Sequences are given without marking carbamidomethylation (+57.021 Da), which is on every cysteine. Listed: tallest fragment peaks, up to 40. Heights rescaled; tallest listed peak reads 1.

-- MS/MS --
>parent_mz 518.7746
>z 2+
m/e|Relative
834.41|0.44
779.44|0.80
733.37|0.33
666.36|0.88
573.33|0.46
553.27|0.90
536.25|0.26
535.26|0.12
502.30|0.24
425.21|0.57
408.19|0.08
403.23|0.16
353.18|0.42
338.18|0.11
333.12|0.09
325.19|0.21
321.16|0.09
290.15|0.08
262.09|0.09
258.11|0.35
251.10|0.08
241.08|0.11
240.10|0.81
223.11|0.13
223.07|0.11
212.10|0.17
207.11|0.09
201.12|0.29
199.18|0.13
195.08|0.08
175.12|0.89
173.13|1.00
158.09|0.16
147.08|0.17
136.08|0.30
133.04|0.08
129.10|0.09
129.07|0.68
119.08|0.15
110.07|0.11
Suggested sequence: EQLLQSYR
Conf.: 0.99
Formula: C45H73N13O15; Calculated mass: 1035.5349 Da; Explained intensity: 57%; Backbone bonds with an ion: 6 of 7; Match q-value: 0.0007; Measured neutral mass: 1035.535 Da
Ions assigned: 136.08 Y immonium, 158.09 y1-NH3, 175.12 y1, 223.11 internal-SY-CO, 240.10 b2-H2O, 241.08 b2-NH3, 251.10 internal-SY, 258.11 b2, 321.16 y2-NH3, 338.18 y2, 353.18 b3-H2O, 408.19 y3-NH3, 425.21 y3, 535.26 y4-H2O, 536.25 y4-NH3, 553.27 y4, 666.36 y5, 779.44 y6

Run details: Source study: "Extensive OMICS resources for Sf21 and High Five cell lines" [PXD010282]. Species listed for the study: Spodoptera frugiperda and Trichoplusia ni. Conditions of this sample: strain: Sf21; material: cells; extract: tryptic peptides, high pH reversed-phase prefractionated; method: MaxQuant Andromeda peak list, HCD FTMS. Digestion protease: trypsin. Peaks come from MaxQuant's processed lists, in which most multiply charged fragments are given as 1+.